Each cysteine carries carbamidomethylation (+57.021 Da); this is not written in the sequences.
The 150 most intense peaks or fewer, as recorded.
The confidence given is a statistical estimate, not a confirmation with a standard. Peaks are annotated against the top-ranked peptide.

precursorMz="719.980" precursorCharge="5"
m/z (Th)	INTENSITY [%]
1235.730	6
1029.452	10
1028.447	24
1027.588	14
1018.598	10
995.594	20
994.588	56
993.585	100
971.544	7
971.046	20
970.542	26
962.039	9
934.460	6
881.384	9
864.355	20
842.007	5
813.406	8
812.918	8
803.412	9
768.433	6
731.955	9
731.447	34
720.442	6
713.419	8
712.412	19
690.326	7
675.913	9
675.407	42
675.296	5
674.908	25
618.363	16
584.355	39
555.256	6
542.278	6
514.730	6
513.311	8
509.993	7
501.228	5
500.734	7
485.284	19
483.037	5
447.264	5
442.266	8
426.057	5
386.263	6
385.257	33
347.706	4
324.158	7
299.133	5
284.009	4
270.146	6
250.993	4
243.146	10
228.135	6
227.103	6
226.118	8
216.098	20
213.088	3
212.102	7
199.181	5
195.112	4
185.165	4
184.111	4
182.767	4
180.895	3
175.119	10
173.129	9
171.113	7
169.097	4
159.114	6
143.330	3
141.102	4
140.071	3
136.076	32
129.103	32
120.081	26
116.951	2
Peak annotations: y1 +R (175.12) | y3 +PL (385.26) | y4 +Q (513.31) | y5 +A (584.36) | y6 +Q (712.41) | y9 +PAL (993.59) | y11 +NK (1235.73) | y11 2+ (618.36) | y12 2+ +L (674.91) | y13 2+ +I (731.45) | y18 2+ (970.54) | b8 (881.38) | b9 +F (1028.45) | b9 2+ (514.73) | y18-NH3 2+ (962.04) | b8-NH3 (864.36) | b10-H2O 2+ (555.26) | int PA-CO (141.10) | int PA (169.10) | int IG (171.11) | int QP (226.12) | int VQ (228.14) | int NK (243.15) | int GYIL (447.26) | imm F (120.08) | imm Y (136.08) | y3 13C (386.26) | y12 2+ 13C (675.41) | y12 2+ 13C2 (675.91) | y6 13C (713.42) | y13 2+ 13C (731.96) | y18 2+ 13C (971.05) | y18 2+ 13C2 (971.54) | y9 13C (994.59) | y9 13C2 (995.59) | b9 13C (1029.45)
Plausible peptides:
1) QNHVTADDFVQTSVIGSNGYILNKPALQAQPLR with an M+1 precursor - 0.75
2) QNHVTADDFVQTSVIGSN(+0.98)GYILNKPALQAQPLR - 0.05
3) QNHVTADDFVQ(+0.98)TSVIGSNGYILNKPALQAQPLR - 0.05
Protein: Histone-lysine N-methyltransferase EHMT1 (EHMT1, Q9H9B1)
Neutral mass: 3594.864 Da (M+1 peak)

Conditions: Source species: Homo sapiens. The digest was prepared with trypsin. How were the ions fragmented? By HCD.